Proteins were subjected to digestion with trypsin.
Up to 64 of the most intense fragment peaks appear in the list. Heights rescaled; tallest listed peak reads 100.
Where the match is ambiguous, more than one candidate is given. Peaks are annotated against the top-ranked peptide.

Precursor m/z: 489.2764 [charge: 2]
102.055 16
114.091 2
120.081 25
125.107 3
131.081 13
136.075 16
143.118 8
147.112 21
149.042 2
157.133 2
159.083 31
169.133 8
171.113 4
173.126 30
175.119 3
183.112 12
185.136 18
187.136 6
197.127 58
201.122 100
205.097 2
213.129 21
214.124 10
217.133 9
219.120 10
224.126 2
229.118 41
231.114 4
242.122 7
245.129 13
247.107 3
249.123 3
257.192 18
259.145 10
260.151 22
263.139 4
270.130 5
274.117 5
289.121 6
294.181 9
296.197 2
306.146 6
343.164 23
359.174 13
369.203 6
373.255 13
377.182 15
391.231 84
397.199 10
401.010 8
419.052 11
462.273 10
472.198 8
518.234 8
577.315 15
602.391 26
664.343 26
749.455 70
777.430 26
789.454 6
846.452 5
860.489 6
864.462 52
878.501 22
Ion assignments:
147.11 y1 +K
294.18 y2 +F
391.23 y3 +P
577.32 y4 +W
664.34 y5 +S
777.43 y6 +L
864.46 y7 +S
201.12 b2 +LS
846.45 y7-H2O
183.11 b2-H2O
296.20 b3-H2O
173.13 a2
120.08 imm. F
Peptide matches:
* LSLSWPFK	0.99
PTMs: none
Chemical formula: C49H72N10O11
Theoretical neutral mass: 976.5382 Da
Precursor error: +0.0 ppm
Share of listed intensity explained: 38%
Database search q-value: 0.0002